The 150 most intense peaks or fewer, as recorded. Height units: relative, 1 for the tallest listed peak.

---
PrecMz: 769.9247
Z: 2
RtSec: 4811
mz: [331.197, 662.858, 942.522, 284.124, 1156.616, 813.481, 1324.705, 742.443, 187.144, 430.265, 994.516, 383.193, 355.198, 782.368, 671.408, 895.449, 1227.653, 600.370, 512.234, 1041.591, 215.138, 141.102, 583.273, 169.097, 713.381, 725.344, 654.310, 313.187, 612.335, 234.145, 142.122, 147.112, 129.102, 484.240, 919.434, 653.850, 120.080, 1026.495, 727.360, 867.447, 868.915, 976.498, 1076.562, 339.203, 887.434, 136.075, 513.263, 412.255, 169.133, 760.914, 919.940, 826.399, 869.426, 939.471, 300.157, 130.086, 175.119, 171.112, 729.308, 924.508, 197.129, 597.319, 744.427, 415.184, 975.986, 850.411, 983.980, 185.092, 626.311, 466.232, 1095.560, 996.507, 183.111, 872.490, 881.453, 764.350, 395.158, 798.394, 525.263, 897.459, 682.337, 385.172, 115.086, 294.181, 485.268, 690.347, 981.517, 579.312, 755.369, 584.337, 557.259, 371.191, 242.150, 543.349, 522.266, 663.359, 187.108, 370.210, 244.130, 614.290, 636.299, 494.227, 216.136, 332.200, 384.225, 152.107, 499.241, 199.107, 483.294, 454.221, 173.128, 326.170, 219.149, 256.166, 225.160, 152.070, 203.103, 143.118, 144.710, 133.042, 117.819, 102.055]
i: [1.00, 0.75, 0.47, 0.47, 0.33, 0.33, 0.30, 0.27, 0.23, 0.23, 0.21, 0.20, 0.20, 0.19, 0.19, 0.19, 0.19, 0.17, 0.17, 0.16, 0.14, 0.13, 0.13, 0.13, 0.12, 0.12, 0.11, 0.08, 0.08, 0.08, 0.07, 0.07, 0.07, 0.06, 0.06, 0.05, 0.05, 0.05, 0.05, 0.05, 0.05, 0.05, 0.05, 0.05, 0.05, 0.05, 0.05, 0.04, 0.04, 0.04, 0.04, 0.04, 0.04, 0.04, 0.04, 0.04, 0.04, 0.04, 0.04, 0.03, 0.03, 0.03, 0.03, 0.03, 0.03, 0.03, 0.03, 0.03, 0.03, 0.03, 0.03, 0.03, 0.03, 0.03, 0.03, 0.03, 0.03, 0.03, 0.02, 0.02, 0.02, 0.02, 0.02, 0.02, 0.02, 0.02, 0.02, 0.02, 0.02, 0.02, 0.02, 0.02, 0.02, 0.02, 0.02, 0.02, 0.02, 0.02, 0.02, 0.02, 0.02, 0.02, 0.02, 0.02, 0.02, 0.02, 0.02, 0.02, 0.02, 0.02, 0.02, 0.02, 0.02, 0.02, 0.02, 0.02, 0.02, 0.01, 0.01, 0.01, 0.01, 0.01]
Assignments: 331.197 -> y3 | 662.858 -> y14(2+) | 942.522 -> y10 | 284.124 -> internal PAD | 1156.616 -> y12 | 813.481 -> y9 | 1324.705 -> y14 | 742.443 -> y8 | 187.144 -> a2 | 430.265 -> y4 | 383.193 -> internal PADV | 671.408 -> y7 | 1227.653 -> y13 | 600.370 -> y6 | 512.234 -> internal PADVE | 1041.591 -> y11 | 215.138 -> b2 | 141.102 -> internal PA-CO | 583.273 -> internal PADVEA | 169.097 -> internal PA | 713.381 -> y15(2+) | 313.187 -> y3-H2O | 234.145 -> y2 | 147.112 -> y1 | 129.102 -> y1-H2O | 653.850 -> y14-H2O(2+) | 412.255 -> y4-H2O | 760.914 -> precursor-H2O(2+) | 939.471 -> b10 | 300.157 -> internal VEA | 130.086 -> y1-NH3 | 171.112 -> internal GI | 924.508 -> y10-H2O | 197.129 -> b2-H2O | 597.319 -> b6 | 415.184 -> internal ADVE | 185.092 -> internal PS | 385.172 -> internal TPAD | 294.181 -> b3-H2O | 579.312 -> b6-H2O | 371.191 -> internal VEAA | 242.150 -> internal AGI | 543.349 -> y5 | 663.359 -> y14(2+) isotope | 216.136 -> y2-H2O | 332.200 -> y3 isotope | 199.107 -> internal TP | 143.118 -> internal GI-CO | 102.055 -> imm. E
Top hit: ITPADVEAAAGIVPSK [0.99]
Modifications: none | Formula: C68H115N17O23 | Calculated monoisotopic mass: 1537.8352 Da | Error: -0.2 ppm | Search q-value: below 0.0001 | Organism: Pisum sativum

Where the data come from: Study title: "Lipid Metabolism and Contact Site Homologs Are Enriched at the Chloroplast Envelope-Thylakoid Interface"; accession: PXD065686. Organism(s): Lathyrus oleraceus. The sample: material: chloroplast membrane fraction; extract: sucrose gradient membrane fraction, in-gel tryptic digest. Digestion of the proteins employed trypsin. For these measurements the instrument was Orbitrap Eclipse.